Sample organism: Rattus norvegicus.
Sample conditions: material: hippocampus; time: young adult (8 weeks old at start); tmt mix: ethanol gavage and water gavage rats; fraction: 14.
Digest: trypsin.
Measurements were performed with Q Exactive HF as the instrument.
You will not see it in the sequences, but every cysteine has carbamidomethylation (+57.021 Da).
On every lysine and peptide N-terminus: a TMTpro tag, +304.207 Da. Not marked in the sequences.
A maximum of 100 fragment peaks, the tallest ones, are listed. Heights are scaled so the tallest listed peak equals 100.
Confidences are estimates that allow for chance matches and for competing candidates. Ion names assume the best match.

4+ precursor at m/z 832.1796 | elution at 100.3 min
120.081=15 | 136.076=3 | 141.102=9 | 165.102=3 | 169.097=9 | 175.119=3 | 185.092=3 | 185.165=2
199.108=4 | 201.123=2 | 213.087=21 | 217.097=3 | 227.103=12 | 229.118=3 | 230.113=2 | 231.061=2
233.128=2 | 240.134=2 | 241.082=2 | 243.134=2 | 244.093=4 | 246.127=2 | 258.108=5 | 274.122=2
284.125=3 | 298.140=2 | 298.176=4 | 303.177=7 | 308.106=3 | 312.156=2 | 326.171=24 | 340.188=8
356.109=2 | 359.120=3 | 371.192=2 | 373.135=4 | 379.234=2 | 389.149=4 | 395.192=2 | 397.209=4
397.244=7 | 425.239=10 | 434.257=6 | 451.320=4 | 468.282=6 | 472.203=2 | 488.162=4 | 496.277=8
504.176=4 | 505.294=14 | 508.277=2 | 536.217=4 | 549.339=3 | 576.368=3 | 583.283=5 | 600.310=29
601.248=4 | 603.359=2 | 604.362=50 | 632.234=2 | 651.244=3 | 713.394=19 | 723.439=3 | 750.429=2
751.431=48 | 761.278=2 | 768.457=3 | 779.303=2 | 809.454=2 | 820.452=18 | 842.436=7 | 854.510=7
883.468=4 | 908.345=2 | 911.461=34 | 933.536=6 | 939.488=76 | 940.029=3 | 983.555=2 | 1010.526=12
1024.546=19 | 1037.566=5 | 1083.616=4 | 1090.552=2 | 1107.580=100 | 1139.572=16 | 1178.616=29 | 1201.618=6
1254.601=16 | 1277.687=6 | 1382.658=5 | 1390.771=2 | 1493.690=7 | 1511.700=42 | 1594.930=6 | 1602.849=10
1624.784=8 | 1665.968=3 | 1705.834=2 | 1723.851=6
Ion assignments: immonium F at 120.081 | internal AP-CO at 141.102 | internal AP at 169.097 | y1 at 175.119 | internal PD-CO at 185.092 | internal PE-CO at 199.108 | internal LD-CO at 201.123 | internal PD at 213.087 | internal PE at 227.103 | internal LD at 229.118 | internal QE-CO at 230.113 | internal DD at 231.061 | internal APA at 240.134 | internal EL at 243.134 | internal DQ at 244.093 | internal CL-CO at 246.127 | internal QE at 258.108 | internal CL at 274.122 | internal APE at 298.140 | y2 at 303.177 | internal FC at 308.106 | internal VPD at 312.156 | internal PDL at 326.171 | internal PEL at 340.188 | internal DDQ at 359.120 | internal QEL at 371.192 | internal DQE at 373.135 | internal CLD at 389.149 | internal PAPE at 395.192 | internal LVPD at 425.239 | b1 at 434.257 | internal LDDQ at 472.203 | internal DDQE at 488.162 | internal PDLVA at 496.277 | internal CLDD at 504.176 | b2 at 505.294 | internal PAPEL at 508.277 | internal FCLD at 536.217 | a3 at 576.368 | y5-NH3 at 583.283 | y5 at 600.310 | b3 at 604.362 | y6 at 713.394 | a4 at 723.439 | b4 at 751.431 | y7 at 842.436 | a5 at 883.468 | b5 at 911.461 | y8 at 939.488 | y9 at 1010.526 | b6 at 1024.546 | y10-NH3 at 1090.552 | y10 at 1107.580 | b7 at 1139.572 | y11 at 1178.616 | b8 at 1254.601 | y12 at 1277.687 | b9 at 1382.658 | y13 at 1390.771 | b10-H2O at 1493.690 | b10 at 1511.700 | y15 at 1602.849 | b11 at 1624.784 | b12-H2O at 1705.834 | b12 at 1723.851
Peptide matches:
#1 EAVFCLDDQELVPDLVAPAPELPAEQR, 0.99
PTMs: only the fixed ones | Chemical formula: C141[13C]7H234N34[15N]2O48S | Calculated monoisotopic mass: 3324.6872 Da | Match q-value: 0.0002 | Neutral mass: 3324.689 Da | Residues the ladder does not order: P13-D14, P23-E25